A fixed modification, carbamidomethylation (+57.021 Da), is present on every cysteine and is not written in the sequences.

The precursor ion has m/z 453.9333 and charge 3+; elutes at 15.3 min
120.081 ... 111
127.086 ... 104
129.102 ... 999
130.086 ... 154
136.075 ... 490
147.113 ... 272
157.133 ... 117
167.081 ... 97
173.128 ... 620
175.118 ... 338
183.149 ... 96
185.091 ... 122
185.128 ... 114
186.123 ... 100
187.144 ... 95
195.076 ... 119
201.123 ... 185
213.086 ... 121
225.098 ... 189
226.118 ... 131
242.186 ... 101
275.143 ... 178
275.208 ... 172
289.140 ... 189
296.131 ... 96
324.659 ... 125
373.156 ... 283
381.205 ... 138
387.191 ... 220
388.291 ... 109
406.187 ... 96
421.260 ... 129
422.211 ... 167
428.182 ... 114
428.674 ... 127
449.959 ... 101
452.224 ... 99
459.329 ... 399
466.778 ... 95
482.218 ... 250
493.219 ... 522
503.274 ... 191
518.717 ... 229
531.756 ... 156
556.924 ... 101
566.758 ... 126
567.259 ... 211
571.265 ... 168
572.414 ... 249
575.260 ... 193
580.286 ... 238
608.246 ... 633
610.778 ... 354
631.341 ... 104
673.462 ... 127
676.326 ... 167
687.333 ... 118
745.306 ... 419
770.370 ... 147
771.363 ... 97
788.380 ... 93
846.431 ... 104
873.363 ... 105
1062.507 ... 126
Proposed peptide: DKVTNETIALKK [99%]
PTMs: none | Elemental formula: C59H106N16O20 | Calculated mass: 1358.7769 Da | Explained intensity: 23% | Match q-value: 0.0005 | Precursor neutral mass: 1358.778 Da
Fragment assignments:
129.102 → y1-18
130.086 → y1-17
147.113 → y1
226.118 → b2-18
275.208 → y2
388.291 → y3
459.329 → y4
572.414 → y5
673.462 → y6
687.333 → b6
770.370 → b7-18
788.380 → b7

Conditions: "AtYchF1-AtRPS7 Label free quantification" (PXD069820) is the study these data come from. Source organism: Arabidopsis thaliana. Recorded for this sample: material: whole seedlings; time: 11 days old. The enzyme used for digestion was trypsin. Mass spectrometer: Orbitrap Fusion Lumos. Fragmentation method: HCD.